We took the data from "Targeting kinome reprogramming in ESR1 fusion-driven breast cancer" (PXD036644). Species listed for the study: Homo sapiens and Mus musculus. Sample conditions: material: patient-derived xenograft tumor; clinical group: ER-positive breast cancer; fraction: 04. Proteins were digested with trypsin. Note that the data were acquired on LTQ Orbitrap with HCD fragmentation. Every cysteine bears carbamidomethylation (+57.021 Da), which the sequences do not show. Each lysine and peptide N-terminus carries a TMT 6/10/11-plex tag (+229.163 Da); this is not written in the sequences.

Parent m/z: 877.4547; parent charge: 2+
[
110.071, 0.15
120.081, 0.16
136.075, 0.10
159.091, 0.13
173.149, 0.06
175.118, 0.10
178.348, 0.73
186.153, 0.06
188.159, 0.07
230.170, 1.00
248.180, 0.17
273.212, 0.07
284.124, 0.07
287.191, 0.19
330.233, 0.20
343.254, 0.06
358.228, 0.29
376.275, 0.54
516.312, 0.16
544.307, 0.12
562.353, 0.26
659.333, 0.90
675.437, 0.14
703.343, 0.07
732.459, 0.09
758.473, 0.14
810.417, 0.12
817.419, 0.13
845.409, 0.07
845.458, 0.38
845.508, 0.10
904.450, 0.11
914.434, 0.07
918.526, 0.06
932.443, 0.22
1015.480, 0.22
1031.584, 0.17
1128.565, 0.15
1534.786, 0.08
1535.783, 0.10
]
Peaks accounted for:
376.275,y1 +K
562.353,y2 +W
675.437,y3 +L
287.191,b1 +G
358.228,b2 +A
544.307,b3 +W
659.333,b4 +D
845.409,b5 +W
932.443,b6 +S
758.473,y4-CH4SO
845.508,y5-CH4SO
1031.584,y6-CH4SO
914.434,b6-H2O
1015.480,b7-CH4SO
1128.565,b8-CH4SO
330.233,a2
516.312,a3
817.419,a5
904.450,a6
845.458,parent-CH4SO^2
159.091,immonium W
230.170,tag ion
Proposed peptide: GAWDWSM[Oxidation]LWK
Match confidence: firm, 99%
Other candidates: -
Formula: C78[13C]8H122N16[15N]2O19S; Precursor error: -6.6 ppm; Intensity explained: 71%; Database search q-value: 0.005; Order not shown by the fragments: none